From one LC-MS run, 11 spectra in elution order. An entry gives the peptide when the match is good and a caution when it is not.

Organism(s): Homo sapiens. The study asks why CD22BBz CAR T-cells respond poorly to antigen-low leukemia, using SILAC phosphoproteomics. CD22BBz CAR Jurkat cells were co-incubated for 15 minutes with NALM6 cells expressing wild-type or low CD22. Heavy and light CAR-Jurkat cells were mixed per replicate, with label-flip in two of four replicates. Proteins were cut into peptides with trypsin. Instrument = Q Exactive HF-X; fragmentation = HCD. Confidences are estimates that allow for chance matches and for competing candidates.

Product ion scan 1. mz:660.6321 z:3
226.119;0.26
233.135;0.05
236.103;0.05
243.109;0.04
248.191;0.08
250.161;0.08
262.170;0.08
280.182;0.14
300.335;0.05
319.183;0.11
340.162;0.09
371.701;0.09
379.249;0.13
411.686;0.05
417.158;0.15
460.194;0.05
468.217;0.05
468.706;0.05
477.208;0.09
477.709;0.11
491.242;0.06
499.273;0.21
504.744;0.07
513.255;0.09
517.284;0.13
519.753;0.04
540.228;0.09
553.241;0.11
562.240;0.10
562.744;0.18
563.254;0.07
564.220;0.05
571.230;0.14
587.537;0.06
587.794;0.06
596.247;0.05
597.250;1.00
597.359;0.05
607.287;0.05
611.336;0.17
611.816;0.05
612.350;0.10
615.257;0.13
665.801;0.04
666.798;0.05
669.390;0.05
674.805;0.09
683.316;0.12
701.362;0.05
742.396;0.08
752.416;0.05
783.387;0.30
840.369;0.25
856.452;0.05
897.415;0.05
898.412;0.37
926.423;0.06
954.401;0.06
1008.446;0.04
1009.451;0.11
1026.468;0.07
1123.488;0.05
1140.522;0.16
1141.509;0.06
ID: SR(+6)S(ph)PTPQNQDGDTMVEK(+4)
Match confidence: 98%
Alternative assignments: -
PTMs: a heavy SILAC label on R2, phosphorylation on S3 and a SILAC label on K17 | Theoretical neutral mass: 1978.8701 Da | Explained intensity: 67% | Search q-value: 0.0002 | Protein: Protein Aster-B (GRAMD1B, Q3KR37)
Peaks accounted for:
226.119 internal PQ
233.135 b2-NH3
243.109 internal QN
250.161 b2
262.170 y2-H2O
280.182 y2
319.183 b3-H3PO4
340.162 internal PQN
371.701 b7-H3PO4²⁺
379.249 y3
411.686 b7-H2O²⁺
417.158 b3
468.217 internal PQNQ
468.706 b8-H2O²⁺
477.709 b8²⁺
517.284 b5-H3PO4
562.240 y10-NH3²⁺
597.250 b5-H2O
611.336 y5
615.257 b5
674.805 y12-NH3²⁺
683.316 y12²⁺
742.396 b7-H3PO4
783.387 y7
840.369 b7
898.412 y8
926.423 a8
954.401 b8
1009.451 y9-NH3
1026.468 y9
1123.488 y10-NH3
1140.522 y10

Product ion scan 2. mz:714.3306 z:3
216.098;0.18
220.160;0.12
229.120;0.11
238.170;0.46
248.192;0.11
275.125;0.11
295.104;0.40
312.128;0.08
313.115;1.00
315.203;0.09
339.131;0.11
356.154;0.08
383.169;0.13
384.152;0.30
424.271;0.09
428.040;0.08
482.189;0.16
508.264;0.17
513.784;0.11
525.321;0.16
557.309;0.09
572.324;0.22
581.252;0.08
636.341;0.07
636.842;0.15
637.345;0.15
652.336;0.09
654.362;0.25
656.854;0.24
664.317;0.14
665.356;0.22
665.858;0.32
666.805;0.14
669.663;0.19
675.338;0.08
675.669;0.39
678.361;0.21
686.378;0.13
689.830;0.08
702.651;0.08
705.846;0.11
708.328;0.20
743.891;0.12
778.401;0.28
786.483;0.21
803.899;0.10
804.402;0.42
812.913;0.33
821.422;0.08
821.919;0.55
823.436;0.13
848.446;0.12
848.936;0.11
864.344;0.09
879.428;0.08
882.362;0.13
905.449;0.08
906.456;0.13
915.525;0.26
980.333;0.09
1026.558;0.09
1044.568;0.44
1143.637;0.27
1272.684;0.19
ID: QSNASS(ph)DVEVEEK(+4)ETSVSK(+4)
Match confidence: 90%
Alternative assignments: QSNAS(ph)SDVEVEEK(+4)ETSVSK(+4) (10%)
Too few site-determining ions to place the modification firmly.
PTMs: phosphorylation on S6, a SILAC label on K13 and a SILAC label on K19 | Theoretical neutral mass: 2139.9660 Da | Explained intensity: 53% | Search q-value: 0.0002 | Protein: PC4 and SFRS1-interacting protein (PSIP1, O75475)
Peaks accounted for (top candidate):
216.098 b2
220.160 y2-H2O
229.120 internal VE
238.170 y2
312.128 b3-H2O
313.115 b3-NH3
383.169 b4-H2O
384.152 b4-NH3
424.271 y4
513.784 y9-H2O²⁺
525.321 y5
572.324 y10²⁺
636.842 y11²⁺
637.345 y11²⁺ M+1
654.362 y6
686.378 y12²⁺
708.328 precursor-H2O³⁺
743.891 y13²⁺
778.401 y14-H3PO4²⁺
786.483 y7
821.919 y15-H3PO4²⁺
915.525 y8
980.333 b9-H2O
1026.558 y9-H2O
1044.568 y9
1143.637 y10
1272.684 y11

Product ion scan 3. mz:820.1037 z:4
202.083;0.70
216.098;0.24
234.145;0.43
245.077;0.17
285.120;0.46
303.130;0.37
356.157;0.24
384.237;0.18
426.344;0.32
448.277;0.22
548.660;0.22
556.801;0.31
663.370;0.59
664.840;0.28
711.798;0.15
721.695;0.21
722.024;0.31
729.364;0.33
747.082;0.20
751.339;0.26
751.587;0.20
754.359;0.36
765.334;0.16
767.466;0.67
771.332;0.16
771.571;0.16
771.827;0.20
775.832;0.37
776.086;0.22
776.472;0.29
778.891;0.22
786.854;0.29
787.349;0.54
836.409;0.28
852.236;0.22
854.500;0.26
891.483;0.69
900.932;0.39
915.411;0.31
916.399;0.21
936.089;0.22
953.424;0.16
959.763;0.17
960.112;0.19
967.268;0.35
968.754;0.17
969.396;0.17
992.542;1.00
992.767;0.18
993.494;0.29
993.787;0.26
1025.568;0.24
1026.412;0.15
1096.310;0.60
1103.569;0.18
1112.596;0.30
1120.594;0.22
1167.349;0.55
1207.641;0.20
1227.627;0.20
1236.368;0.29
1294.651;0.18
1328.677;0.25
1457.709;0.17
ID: SNTAC(cam)DGDK(+4)ES(ph)EVEDVETDSGNSPEDLR(+6)K(+4)
Match confidence: 98%
Alternative assignments: -
PTMs: carbamidomethylation on C5, a SILAC label on K9, phosphorylation on S11, a heavy SILAC label on R28 and a SILAC label on K29 | Theoretical neutral mass: 3276.3796 Da | Explained intensity: 35% | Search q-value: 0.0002 | Protein: Mesoderm induction early response protein 3 (MIER3, Q7Z3K6)
Peaks accounted for:
202.083 b2
285.120 b3-H2O
303.130 b3
356.157 b4-H2O
384.237 y6²⁺
426.344 y3
556.801 y10²⁺
664.840 y12²⁺
729.364 y13²⁺
767.466 y6
778.891 y14²⁺
836.409 y15²⁺
854.500 y7
900.932 y16²⁺
915.411 y24³⁺
968.754 y25³⁺
1025.568 y9
1112.596 y10
1227.627 y11
1328.677 y12
1457.709 y13

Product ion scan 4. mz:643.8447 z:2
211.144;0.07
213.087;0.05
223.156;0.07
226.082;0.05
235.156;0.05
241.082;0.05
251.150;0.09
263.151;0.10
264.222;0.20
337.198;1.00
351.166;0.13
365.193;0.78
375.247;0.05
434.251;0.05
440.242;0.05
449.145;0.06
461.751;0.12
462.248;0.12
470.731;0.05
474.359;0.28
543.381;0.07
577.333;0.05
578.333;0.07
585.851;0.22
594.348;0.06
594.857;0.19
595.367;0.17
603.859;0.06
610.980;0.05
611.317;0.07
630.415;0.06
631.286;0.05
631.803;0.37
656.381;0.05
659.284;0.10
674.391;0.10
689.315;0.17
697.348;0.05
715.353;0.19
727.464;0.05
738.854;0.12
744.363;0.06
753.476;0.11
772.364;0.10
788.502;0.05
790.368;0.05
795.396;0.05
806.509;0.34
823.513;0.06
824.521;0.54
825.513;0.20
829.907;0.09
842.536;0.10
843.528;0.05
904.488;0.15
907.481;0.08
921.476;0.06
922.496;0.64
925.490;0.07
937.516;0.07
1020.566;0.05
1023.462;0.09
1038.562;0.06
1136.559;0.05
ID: GLGHPPSS(ph)PLLK(+4)
Match confidence: 80%
Alternative assignments: GLGHPPS(ph)SPLLK(+4) (15%)
Too few site-determining ions to place the modification firmly.
Protein: Protein Wiz (WIZ, O95785)
Peaks accounted for (top candidate):
211.144 internal PL
264.222 y2
337.198 a4
365.193 b4
434.251 a5
449.145 internal PPSS(ph)
461.751 y8²⁺
462.248 b5
474.359 y4
543.381 y5-H3PO4
594.857 precursor-H3PO4²⁺
630.415 y6-H3PO4
659.284 internal PPSS(ph)PL
715.353 b8-H3PO4
727.464 y7-H3PO4
824.521 y8-H3PO4
904.488 y8-H2O
922.496 y8
925.490 b10-H3PO4
1023.462 b10
1136.559 b11

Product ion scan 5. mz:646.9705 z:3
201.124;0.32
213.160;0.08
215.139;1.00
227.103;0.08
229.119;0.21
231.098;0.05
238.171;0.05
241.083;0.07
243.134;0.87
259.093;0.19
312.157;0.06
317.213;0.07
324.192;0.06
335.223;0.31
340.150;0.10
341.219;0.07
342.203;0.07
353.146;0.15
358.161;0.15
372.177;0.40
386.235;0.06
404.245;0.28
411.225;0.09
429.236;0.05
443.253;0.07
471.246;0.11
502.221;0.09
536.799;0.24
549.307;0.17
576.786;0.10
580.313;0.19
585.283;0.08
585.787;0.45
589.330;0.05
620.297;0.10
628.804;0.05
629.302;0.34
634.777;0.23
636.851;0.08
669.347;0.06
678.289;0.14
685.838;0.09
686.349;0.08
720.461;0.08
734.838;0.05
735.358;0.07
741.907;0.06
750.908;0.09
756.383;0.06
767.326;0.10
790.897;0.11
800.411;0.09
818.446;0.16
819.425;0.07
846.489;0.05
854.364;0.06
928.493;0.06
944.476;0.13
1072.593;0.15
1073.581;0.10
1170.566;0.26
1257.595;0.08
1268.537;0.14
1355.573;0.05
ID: IEEVLSPEGS(ph)PSK(+4)S(ph)PSK(+4)
Match confidence: 90%
Alternative assignments: IEEVLSPEGSPS(ph)K(+4)S(ph)PSK(+4) (10%)
Too few site-determining ions to place the modification firmly.
PTMs: phosphorylation on S10, a SILAC label on K13, phosphorylation on S14 and a SILAC label on K17 | Theoretical neutral mass: 1937.8876 Da | Explained intensity: 70% | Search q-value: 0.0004 | Protein: Gamma-adducin (ADD3, Q9UEY8)
Peaks accounted for (top candidate):
201.124 internal LS
213.160 internal VL
215.139 a2
227.103 internal PE
229.119 internal EV
231.098 internal EE-CO
238.171 y2
241.083 internal EE-H2O
243.134 b2
259.093 internal EE
317.213 y3-H2O
324.192 internal EVL-H2O
335.223 y3
340.150 internal EEV-H2O
342.203 internal EVL
358.161 internal EEV
372.177 b3
404.245 y4-H3PO4
429.236 internal EVLS
443.253 a4
471.246 b4
502.221 y4
585.787 y11-H3PO4²⁺
629.302 y12-H3PO4²⁺
634.777 y11²⁺
678.289 y12²⁺
685.838 y13-H3PO4²⁺
734.838 y13²⁺
800.411 y7-H2O
944.476 y9-H3PO4
1170.566 y11-H3PO4
1257.595 y12-H3PO4
1268.537 y11
1355.573 y12

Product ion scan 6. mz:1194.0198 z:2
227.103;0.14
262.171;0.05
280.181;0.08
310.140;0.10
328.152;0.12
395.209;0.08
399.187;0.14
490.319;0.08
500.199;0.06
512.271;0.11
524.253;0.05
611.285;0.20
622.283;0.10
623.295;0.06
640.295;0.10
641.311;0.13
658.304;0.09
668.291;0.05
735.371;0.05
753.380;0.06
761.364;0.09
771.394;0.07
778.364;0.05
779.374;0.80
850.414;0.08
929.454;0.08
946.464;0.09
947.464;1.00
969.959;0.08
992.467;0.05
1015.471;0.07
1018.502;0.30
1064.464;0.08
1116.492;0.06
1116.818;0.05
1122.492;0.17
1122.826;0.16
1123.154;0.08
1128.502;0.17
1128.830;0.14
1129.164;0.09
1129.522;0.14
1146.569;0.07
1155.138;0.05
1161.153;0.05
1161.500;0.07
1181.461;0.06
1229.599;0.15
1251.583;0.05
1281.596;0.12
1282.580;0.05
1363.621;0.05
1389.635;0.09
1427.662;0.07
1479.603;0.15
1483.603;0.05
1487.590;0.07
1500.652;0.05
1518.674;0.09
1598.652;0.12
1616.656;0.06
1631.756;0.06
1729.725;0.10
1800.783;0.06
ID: STAPETAIEC(cam)T(ph)QAPAPASEDEK(+4)
Match confidence: 99%
Alternative assignments: -
PTMs: carbamidomethylation on C10, phosphorylation on T11 and a SILAC label on K22 | Theoretical neutral mass: 2386.0185 Da | Explained intensity: 67% | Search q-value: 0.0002 | Protein: Chromodomain-helicase-DNA-binding protein 4 (CHD4, Q14839)
Peaks accounted for:
227.103 internal PE
262.171 y2-H2O
280.181 y2
310.140 internal PET-H2O
328.152 internal PET
395.209 y3
399.187 internal TAPE
500.199 internal PASED
512.271 internal PETAI
524.253 y4
611.285 y5
640.295 b7-H2O
658.304 b7
753.380 b8-H2O
761.364 y7-H2O
771.394 b8
779.374 y7
850.414 y8
929.454 y9-H2O
947.464 y9
1015.471 y19-H3PO4²⁺
1018.502 y10
1064.464 y19²⁺
1129.522 y11-NH3
1146.569 y11
1229.599 y12-H3PO4
1389.635 y13-H3PO4
1487.590 y13
1518.674 y14-H3PO4
1598.652 y14-H2O
1616.656 y14
1631.756 y15-H3PO4
1729.725 y15
1800.783 y16

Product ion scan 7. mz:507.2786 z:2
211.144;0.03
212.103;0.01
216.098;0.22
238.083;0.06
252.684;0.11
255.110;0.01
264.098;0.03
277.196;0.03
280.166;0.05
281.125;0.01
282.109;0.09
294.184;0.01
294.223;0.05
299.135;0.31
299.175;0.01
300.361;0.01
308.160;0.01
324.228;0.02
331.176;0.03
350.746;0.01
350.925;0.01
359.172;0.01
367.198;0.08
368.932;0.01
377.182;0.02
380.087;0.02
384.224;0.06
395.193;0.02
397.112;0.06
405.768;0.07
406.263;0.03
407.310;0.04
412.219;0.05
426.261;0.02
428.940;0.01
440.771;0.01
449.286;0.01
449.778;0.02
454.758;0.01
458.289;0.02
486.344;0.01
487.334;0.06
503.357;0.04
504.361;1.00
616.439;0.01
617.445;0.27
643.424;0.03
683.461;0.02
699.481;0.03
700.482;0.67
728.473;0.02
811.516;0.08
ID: SQT(ph)LPIIR(+6)
Match confidence: 99%
Alternative assignments: -
PTMs: phosphorylation on T3 and a heavy SILAC label on R8 | Theoretical neutral mass: 1012.5414 Da | Explained intensity: 76% | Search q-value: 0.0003 | Protein: Dedicator of cytokinesis protein 10 (DOCK10, Q96BY6)
Peaks accounted for:
211.144 internal LP
216.098 b2
252.684 y4²⁺
277.196 y2-NH3
294.223 y2
299.135 b3-H3PO4
324.228 internal LPI
350.746 y6-H3PO4²⁺
380.087 b3-NH3
397.112 b3
407.310 y3
412.219 b4-H3PO4
454.758 y7-H2O²⁺
458.289 precursor-H3PO4²⁺
487.334 y4-NH3
504.361 y4
617.445 y5
700.482 y6-H3PO4

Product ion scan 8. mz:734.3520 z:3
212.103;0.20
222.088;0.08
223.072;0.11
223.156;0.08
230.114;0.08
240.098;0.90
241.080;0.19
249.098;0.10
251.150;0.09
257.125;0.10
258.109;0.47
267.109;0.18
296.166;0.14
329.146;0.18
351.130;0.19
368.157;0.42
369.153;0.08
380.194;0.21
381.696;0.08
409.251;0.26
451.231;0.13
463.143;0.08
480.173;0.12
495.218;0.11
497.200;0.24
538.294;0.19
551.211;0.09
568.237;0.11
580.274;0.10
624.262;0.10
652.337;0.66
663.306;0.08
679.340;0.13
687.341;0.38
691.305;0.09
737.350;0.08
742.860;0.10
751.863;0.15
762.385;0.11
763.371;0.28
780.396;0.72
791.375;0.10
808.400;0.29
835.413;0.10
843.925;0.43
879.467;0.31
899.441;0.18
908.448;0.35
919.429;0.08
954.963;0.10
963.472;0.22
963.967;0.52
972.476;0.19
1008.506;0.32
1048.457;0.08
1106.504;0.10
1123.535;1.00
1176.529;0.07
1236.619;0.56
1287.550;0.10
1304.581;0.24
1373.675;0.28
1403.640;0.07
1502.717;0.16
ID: EQQEAIEHIDEVQNEIDR(+6)
Match confidence: 99%
Alternative assignments: -
PTMs: a heavy SILAC label on R18 | Theoretical neutral mass: 2200.0339 Da | Explained intensity: 86% | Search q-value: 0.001
Peaks accounted for:
223.156 internal HI-CO
230.114 a2
240.098 b2-H2O
241.080 b2-NH3
249.098 internal EH-H2O
251.150 internal HI
257.125 internal QQ
258.109 b2
267.109 internal EH
296.166 y2
329.146 internal QEA
368.157 b3-H2O
380.194 internal IEH
381.696 y6-H2O²⁺
409.251 y3
451.231 internal AIEH
495.218 internal EHID
497.200 b4-H2O
538.294 y4
568.237 b5-H2O
652.337 y5
687.341 y11²⁺
742.860 y12-H2O²⁺
751.863 y12²⁺
762.385 y6-H2O
763.371 y6-NH3
780.396 y6
808.400 y13²⁺
835.413 y14-NH3²⁺
843.925 y14²⁺
879.467 y7
899.441 y15-H2O²⁺
908.448 y15²⁺
963.472 y16-H2O²⁺
963.967 y16-NH3²⁺
972.476 y16²⁺
1008.506 y8
1106.504 y9-NH3
1123.535 y9
1176.529 b10-NH3
1236.619 y10
1304.581 b11-H2O
1373.675 y11
1403.640 b12-H2O
1502.717 y12

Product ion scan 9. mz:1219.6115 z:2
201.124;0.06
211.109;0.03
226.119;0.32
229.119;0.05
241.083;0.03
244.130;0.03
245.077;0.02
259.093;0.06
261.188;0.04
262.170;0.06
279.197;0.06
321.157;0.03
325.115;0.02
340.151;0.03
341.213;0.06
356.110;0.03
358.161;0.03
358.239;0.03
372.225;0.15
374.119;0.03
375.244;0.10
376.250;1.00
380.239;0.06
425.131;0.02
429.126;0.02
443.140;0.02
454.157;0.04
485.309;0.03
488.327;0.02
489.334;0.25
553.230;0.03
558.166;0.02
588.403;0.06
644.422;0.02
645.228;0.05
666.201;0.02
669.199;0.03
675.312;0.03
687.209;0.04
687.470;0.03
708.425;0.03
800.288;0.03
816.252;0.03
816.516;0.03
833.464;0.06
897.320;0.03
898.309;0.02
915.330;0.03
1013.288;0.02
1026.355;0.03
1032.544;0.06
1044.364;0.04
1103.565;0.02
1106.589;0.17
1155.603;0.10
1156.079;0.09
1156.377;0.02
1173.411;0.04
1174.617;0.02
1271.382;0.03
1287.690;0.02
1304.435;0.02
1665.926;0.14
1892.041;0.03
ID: GAPPGS(ph)PEPPALLAAPLAAGAC(cam)PGGR(+6)
Match confidence: 75%
Alternative assignments: -
Peaks accounted for:
226.119 b3
645.228 internal PPGS(ph)PE
675.312 b8-H3PO4
833.464 y18²⁺
1032.544 y11
1103.565 y12
1106.589 y24-H3PO4²⁺
1174.617 y13
1287.690 y14
1665.926 y18
1892.041 y20

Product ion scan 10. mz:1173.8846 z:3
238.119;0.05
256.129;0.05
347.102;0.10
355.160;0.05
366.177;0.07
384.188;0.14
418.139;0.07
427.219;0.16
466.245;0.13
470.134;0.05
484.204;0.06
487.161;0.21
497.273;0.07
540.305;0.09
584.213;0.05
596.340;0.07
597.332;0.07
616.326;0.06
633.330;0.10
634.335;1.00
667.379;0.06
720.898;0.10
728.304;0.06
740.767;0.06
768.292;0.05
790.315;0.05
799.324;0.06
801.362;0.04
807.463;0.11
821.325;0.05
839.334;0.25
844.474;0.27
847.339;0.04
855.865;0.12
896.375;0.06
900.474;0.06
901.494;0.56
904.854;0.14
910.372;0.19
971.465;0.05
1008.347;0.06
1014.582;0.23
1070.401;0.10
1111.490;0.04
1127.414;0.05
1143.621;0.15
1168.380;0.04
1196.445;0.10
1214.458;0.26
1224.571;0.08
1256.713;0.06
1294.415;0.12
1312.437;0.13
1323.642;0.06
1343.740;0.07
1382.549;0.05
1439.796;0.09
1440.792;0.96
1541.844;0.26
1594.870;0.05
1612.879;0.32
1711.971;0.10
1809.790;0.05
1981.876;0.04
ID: C(cam)GEAS(ph)PPSAAC(cam)GSPASQLVATPSLELGPIPAGEEK(+4)
Match confidence: 90%
Alternative assignments: C(cam)GEASPPS(ph)AAC(cam)GSPASQLVATPSLELGPIPAGEEK(+4) (5%)
Too few site-determining ions to place the modification firmly.
PTMs: carbamidomethylation on C1, phosphorylation on S5, carbamidomethylation on C11 and a SILAC label on K35 | Theoretical neutral mass: 3518.6248 Da | Explained intensity: 79% | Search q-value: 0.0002 | Protein: Microtubule-associated protein 1S (MAP1S, Q66K74)
Peaks accounted for (top candidate):
238.119 internal PSA-H2O
256.129 internal PSA
347.102 b3
355.160 internal PAGE
384.188 internal PASQ
418.139 b4
427.219 internal PSLE
466.245 y4
484.204 internal PAGEE
487.161 b5-H3PO4
497.273 internal PASQL
540.305 internal PSLEL
584.213 b6-H3PO4
596.340 internal PASQLV
616.326 y6-H2O
634.335 y6
720.898 y14²⁺
839.334 b9-H3PO4
844.474 y8
901.494 y9
910.372 b10-H3PO4
1008.347 b10
1014.582 y10
1070.401 b11-H3PO4
1143.621 y11
1168.380 b11
1214.458 b13-H3PO4
1256.713 y12
1294.415 b13-H2O
1312.437 b13
1343.740 y13
1382.549 b15-H3PO4
1440.792 y14
1541.844 y15
1594.870 y16-H2O
1612.879 y16
1809.790 b19-H3PO4
1981.876 b21-H3PO4

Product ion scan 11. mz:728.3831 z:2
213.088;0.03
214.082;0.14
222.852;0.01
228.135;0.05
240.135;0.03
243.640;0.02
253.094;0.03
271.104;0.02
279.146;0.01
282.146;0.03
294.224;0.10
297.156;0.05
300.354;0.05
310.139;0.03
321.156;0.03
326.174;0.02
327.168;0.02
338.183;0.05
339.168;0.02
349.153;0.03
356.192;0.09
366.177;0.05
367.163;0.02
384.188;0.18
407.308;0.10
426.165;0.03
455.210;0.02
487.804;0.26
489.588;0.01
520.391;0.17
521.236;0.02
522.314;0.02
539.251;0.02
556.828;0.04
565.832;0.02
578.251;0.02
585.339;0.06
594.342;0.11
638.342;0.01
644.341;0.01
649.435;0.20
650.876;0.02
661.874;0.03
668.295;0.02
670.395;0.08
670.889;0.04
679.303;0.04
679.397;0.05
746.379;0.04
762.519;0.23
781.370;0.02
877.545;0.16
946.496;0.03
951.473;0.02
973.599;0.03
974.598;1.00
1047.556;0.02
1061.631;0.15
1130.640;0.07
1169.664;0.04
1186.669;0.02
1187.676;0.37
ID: GLGS(ph)SPDLELLLR(+6)
Match confidence: 80%
Alternative assignments: GLGSS(ph)PDLELLLR(+6) (15%)
Too few site-determining ions to place the modification firmly.
Protein: Solute carrier family 35 member C2 (SLC35C2, Q9NQQ7)
Peaks accounted for (top candidate):
213.088 internal PD
228.135 b3
294.224 y2
297.156 b4-H3PO4
326.174 internal PDL
384.188 b5-H3PO4
407.308 y3
487.804 y8²⁺
520.391 y4
522.314 y9-H2O²⁺
565.832 y10-H3PO4²⁺
594.342 y11-H3PO4²⁺
649.435 y5
650.876 y12-H3PO4²⁺
679.397 precursor-H3PO4²⁺
762.519 y6
877.545 y7
951.473 b10-H3PO4
974.598 y8
1061.631 y9
1187.676 y11-H3PO4